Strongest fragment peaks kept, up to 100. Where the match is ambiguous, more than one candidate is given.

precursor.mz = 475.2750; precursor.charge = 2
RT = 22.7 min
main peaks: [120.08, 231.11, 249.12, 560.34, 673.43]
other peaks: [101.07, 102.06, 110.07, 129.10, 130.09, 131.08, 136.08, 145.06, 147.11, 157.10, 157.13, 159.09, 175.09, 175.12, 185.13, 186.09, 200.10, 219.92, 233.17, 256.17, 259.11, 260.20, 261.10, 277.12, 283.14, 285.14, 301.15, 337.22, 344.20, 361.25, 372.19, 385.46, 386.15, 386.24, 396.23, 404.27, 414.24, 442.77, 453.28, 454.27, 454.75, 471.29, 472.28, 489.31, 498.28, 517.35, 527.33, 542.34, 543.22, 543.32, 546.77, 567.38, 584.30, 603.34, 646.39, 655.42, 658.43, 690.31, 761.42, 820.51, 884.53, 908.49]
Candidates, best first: {"EFLAQTLK": 0.99}
Elemental formula: C44H72N10O13; Calculated monoisotopic mass: 948.5280 Da; Share of listed intensity explained: 67%; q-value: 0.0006; From protein: Histidine kinase (C3Y92_18395, A0A4P6I4Z7); Position in protein: 431-438; Measured neutral mass: 948.535 Da; Residues whose order the peaks leave open: E1-F2
Annotated peaks:
  147.11 y1
  260.20 y2
  361.25 y3
  489.31 y4
  560.34 y5
  673.43 y6
  337.22 y6^2+
  277.12 b2
  129.10 y1-H2O
  130.09 y1-NH3
  471.29 y4-H2O
  472.28 y4-NH3
  543.32 y5-NH3
  655.42 y6-H2O
  259.11 b2-H2O
  372.19 b3-H2O
  102.06 a1
  249.12 a2
  157.13 LA-CO internal
  185.13 LA internal
  200.10 AQ internal
  283.14 AQT-H2O internal
  301.15 AQT internal
  414.24 LAQT internal
  101.07 imm(Q)
  120.08 imm(F)

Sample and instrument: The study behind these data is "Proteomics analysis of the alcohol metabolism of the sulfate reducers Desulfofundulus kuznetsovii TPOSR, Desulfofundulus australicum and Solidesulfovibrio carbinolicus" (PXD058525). Conditions of this sample: material: cells; genotype: wild type; treatment: electron donor: ethanol; dose: 20 mM; medium: sulfate basal medium with cobalt and vitamin B12; time: mid-exponential phase. Digest: trypsin. The measurements used Orbitrap Exploris 480 as the mass spectrometer and HCD for fragmentation.